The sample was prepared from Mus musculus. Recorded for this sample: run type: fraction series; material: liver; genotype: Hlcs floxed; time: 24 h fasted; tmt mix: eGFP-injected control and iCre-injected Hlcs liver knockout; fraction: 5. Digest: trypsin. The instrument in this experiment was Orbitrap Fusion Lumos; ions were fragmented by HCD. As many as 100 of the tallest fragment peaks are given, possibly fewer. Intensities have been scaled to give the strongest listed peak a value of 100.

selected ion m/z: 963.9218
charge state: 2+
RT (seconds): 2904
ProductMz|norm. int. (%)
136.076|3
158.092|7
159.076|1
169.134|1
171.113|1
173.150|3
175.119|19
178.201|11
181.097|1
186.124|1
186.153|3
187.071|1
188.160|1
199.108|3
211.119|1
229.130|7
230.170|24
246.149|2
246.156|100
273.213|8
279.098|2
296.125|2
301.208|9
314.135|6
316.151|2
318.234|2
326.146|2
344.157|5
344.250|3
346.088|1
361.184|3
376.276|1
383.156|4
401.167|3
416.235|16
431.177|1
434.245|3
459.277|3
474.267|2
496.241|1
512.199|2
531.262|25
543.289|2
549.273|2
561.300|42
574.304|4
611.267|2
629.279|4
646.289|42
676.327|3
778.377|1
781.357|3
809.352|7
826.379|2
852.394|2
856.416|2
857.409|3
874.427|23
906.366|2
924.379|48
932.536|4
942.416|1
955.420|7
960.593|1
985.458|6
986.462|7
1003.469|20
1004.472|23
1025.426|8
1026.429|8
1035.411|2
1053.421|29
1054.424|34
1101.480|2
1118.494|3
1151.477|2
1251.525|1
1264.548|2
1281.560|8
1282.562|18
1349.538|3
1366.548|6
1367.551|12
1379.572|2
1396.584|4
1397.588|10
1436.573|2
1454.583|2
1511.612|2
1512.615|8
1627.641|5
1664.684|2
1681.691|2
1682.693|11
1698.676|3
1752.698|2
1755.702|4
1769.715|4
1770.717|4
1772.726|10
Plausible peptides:
1) (tmt)-ADDDYDEPTDSLDAR [confident]
Theoretical neutral mass: 1925.8329 Da | Intensity explained: 77% | Cleavages seen: 13 of 14 | Source protein: Fibrinogen beta chain (Fgb, Q8K0E8) | Location: 20-34 | Residues whose order the peaks leave open: P8-T9
Annotation: 246.156 [y2]; 924.379 [b6]; 561.300 [y5]; 646.289 [b4]; 1054.424 [b7 iso1]; 1053.421 [b7]; 531.262 [b3]; 230.170 [tag ion]; 1004.472 [y9 iso1]; 874.427 [y8]; 1003.469 [y9]; 175.119 [y1]; 416.235 [b2]; 301.208 [b1]; 1281.560 [y11]; 273.213 [a1]; 1026.429 [a7 iso1]; 1025.426 [a7]; 986.462 [y9-H2O iso1]; 809.352 [b5]; 229.130 [y2-NH3]; 158.092 [y1-NH3]; 314.135 [PTD internal]; 985.458 [y9-H2O]; 1366.548 [b10]; 344.157 [y3-NH3]; 629.279 [PTDSLD internal]; 1396.584 [y12]; 781.357 [a5]; 361.184 [y3]; 1118.494 [y10]; 401.167 [PTDS internal]; 136.076 [immonium Y]; 676.327 [y6]; 199.108 [PT internal]; 296.125 [PTD-H2O internal]; 906.366 [b6-H2O]; 543.289 [y5-H2O]; 1035.411 [b7-H2O]; 856.416 [y8-H2O]; 1681.691 [b13]; 316.151 [DSL internal]; 474.267 [y4]; 1379.572 [y12-NH3]; 279.098 [DY internal]; 1101.480 [y10-NH3]; 1511.612 [y13]; 346.088 [DDD internal]; 187.071 [DA internal]; 171.113 [PT-CO internal]; 181.097 [PT-H2O internal]; 159.076 [DA-CO internal]; 1251.525 [b9]; 431.177 [DSLD internal]